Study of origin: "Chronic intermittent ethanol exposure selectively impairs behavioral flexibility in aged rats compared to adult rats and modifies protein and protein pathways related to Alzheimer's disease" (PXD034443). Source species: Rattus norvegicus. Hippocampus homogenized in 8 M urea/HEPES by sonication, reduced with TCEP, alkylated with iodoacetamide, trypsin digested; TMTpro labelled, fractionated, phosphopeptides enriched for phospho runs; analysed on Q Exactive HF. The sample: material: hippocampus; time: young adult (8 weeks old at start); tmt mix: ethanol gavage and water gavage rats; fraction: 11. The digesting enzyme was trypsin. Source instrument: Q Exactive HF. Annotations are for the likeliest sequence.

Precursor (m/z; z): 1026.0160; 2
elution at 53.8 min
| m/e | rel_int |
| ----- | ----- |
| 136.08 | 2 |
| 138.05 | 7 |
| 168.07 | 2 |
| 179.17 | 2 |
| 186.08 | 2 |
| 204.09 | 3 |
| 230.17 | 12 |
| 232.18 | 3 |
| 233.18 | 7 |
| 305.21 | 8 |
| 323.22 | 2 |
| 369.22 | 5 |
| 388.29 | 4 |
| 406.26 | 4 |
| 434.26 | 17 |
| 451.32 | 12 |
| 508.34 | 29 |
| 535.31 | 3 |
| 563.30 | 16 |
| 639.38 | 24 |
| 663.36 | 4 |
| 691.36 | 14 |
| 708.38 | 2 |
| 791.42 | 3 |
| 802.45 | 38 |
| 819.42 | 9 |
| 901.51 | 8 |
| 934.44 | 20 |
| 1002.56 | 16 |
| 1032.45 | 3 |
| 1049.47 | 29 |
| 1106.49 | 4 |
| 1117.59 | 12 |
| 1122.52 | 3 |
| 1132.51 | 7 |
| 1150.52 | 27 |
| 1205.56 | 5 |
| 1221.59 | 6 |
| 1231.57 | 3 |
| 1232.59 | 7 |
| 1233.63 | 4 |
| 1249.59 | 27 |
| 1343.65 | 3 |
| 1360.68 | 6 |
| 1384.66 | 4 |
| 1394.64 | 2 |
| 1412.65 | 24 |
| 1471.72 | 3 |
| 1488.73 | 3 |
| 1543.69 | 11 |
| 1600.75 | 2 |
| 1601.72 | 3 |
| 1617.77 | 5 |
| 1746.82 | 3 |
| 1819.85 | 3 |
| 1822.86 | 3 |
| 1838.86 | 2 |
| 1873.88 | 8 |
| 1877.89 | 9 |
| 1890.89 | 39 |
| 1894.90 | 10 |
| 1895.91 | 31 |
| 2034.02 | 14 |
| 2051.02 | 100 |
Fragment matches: 451.32 y1 +K(tmtpro) | 508.34 y2 +G | 639.38 y3 +M | 802.45 y4 +Y | 901.51 y5 +V | 1002.56 y6 +T | 1117.59 y7 +D | 1360.68 y9 +QD | 1488.73 y10 +Q | 1617.77 y11 +E | 434.26 b1 +(tmtpro)-E | 563.30 b2 +E | 691.36 b3 +Q | 819.42 b4 +Q | 934.44 b5 +D | 1049.47 b6 +D | 1150.52 b7 +T | 1249.59 b8 +V | 1412.65 b9 +Y | 1543.69 b10 +M | 1343.65 y9-17 | 1471.72 y10-17 | 1600.75 y11-17 | 1032.45 b6-17 | 1132.51 b7-18 | 1231.57 b8-18 | 1394.64 b9-18 | 406.26 a1 | 535.31 a2 | 663.36 a3 | 791.42 a4 | 1122.52 a7 | 1221.59 a8 | 1384.66 a9 | 2051.02 p | 136.08 Y immonium | 305.21 tag ion
Peptide candidates:
1. (tmtpro)-EEQQDDTVYMGK(tmtpro): 99%
Chemical formula: C75[13C]14H141N17[15N]4O31S
Precursor mass error: +0.0 ppm
Share of listed intensity explained: 72%
Precursor neutral mass: 2050.017 Da
Order not fixed by the main ion series: none